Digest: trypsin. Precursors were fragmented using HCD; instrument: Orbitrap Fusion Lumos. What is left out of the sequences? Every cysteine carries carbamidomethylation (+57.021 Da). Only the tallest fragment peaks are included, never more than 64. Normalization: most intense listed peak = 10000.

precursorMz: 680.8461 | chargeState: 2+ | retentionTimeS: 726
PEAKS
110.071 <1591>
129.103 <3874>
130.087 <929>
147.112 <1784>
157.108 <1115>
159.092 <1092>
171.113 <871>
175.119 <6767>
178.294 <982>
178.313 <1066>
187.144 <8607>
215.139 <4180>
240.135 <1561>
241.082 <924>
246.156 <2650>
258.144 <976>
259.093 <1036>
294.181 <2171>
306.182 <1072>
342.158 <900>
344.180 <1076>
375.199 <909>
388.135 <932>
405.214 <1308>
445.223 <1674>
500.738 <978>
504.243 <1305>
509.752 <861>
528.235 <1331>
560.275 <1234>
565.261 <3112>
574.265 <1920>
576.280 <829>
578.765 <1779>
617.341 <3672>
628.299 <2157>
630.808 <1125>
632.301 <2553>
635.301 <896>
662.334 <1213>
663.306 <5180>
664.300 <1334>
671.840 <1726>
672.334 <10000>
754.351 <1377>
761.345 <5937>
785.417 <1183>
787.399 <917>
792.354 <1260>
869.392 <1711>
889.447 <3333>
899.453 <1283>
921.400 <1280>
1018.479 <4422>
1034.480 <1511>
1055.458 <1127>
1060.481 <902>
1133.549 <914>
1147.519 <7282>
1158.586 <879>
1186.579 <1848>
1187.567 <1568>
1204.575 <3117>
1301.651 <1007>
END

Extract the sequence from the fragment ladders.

Precursor m/z = 680.8461, charge = 2+, neutral mass = 1359.678 Da.

From a start of water plus a proton (19.018), the y ions read from the C-terminal end:
y1 175.119: +156.101 = R
y3 375.199: +200.080 = a gap that may be A + E (this step gives no order)
y5 576.280: +201.081 = a gap that may be N + S (this step gives no order)
y7 792.354: +216.074 = a gap that may be D + T, or E + S (this step gives no order)
y8 921.400: +129.046 = E
y9 1034.480: +113.080 = L/I
y10 1133.549: +99.069 = V
y11 1204.575: +71.026 = A
Delta mass, final y ion to intact peptide (MH+): 156.11 = R

b series | from N-terminus | start H+ (1.007):
b 785.417: +784.410 = an unread stretch
b 899.453: +114.036 = N
b 1186.579: +287.126 = a gap that may be M + R, or T + W (this step gives no order)
Spacing between the final b ion and MH+ minus water: 156.10 = R

Given the precursor mass, the b ion at 899.453 and the y ion at 375.199 break bonds that are 87.04 apart: S

From these steps alone: RAVLE[gap 216.074]NS[gap 200.080]R. L stands for leucine or isoleucine, which have the same mass.

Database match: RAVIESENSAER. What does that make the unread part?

216.074: SE, 216.075 by calculation
200.080: AE, 200.080 by calculation
The peptide's calculated mass is 1359.674 Da.

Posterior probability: 0.99
Labelled peaks: 672.33 prec-17(2+), 175.12 y1, 1204.58 y11, 1186.58 b11, 671.84 prec-18(2+), 1187.57 y11-17, 1034.48 y9, 899.45 b8, 921.40 y8, 792.35 y7, 785.42 b7, 157.11 y1-18, 1133.55 y10, 375.20 y3, 1158.59 a11, 576.28 y5